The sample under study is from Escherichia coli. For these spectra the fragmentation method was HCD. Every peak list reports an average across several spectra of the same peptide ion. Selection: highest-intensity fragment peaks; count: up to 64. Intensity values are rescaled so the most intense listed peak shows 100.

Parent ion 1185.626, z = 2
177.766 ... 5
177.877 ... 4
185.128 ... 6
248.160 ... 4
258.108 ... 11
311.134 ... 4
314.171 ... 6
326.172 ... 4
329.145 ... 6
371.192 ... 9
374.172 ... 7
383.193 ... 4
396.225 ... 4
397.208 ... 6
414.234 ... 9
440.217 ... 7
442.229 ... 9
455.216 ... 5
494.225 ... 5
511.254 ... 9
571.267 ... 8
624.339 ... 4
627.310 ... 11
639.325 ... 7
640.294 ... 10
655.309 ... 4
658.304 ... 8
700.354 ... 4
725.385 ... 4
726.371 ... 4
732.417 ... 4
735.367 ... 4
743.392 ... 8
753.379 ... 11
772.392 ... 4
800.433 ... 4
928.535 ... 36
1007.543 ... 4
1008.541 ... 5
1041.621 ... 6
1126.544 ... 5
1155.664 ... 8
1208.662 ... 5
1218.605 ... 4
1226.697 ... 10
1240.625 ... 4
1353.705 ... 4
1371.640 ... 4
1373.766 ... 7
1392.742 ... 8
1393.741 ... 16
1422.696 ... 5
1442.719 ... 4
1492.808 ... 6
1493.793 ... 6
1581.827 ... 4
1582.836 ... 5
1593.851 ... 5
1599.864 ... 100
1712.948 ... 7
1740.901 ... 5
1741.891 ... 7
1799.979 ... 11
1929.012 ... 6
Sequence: AN(deam)AALESLPEFANLPVEELITK - firm, 99%
Mods: deamidation on N2
Elemental formula: C107H172N24O36
Calculated mass: 2369.2366 Da
Matched intensity: 66%
Bond coverage: 13 of 21
Protein: Superoxide dismutase [Mn] (sodA, P00448)
Peak assignments: 248.160 is y2, 732.417 is y6, 928.535 is y8, 1041.621 is y9, 1155.664 is y10, 1226.697 is y11, 1373.766 is y12, 1599.864 is y14, 800.433 is y14 2+, 1712.948 is y15, 1799.979 is y16, 1929.012 is y17, 258.108 is b3, 329.145 is b4, 442.229 is b5, 571.267 is b6, 658.304 is b7, 1442.719 is b14, 743.392 is y13-NH3 2+, 1582.836 is y14-NH3, 311.134 is b4-H2O, 640.294 is b7-H2O, 753.379 is b8-H2O, 1126.544 is b11-H2O, 414.234 is a5, 185.128 is internal-AL, 314.171 is internal-ALE, 326.172 is internal-PVE, 371.192 is internal-N(deam)AAL, 374.172 is internal-PEF, 396.225 is internal-ANLP, 455.216 is internal-PVEE